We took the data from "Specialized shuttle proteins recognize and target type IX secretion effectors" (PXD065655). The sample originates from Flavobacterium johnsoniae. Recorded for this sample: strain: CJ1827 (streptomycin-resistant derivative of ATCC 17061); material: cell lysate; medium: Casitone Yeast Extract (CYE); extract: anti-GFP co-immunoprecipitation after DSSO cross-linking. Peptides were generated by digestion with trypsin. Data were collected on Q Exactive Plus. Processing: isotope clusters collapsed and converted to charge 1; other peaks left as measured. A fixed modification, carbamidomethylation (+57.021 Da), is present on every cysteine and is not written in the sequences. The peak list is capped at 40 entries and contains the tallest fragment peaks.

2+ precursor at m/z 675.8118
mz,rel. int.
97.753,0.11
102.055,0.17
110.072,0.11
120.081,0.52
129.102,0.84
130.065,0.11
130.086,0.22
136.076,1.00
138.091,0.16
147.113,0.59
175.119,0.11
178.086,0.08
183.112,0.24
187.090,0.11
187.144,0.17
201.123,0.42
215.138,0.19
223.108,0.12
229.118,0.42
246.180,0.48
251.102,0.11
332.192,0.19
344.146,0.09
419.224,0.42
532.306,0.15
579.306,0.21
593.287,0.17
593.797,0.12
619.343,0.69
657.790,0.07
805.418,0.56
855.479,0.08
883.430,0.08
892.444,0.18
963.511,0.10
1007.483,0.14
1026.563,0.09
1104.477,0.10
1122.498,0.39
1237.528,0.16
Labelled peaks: y1 (147.113) | y3 (332.192) | y4 (419.224) | y5 (532.306) | y6 (619.343) | y7 (805.418) | y8 (892.444) | y9 (1007.483) | y10 (1122.498) | y11 (1237.528) | b2 (229.118) | b3 (344.146) | y1-18 (129.102) | y1-17 (130.086) | y10-18 (1104.477) | a2 (201.123)
Rank 1: LDDN[+0.9840]SWSISNAK - 0.70; or IDDN[+0.9840]SWSISNAK - 0.30
The sequence fits with Ile and with Leu.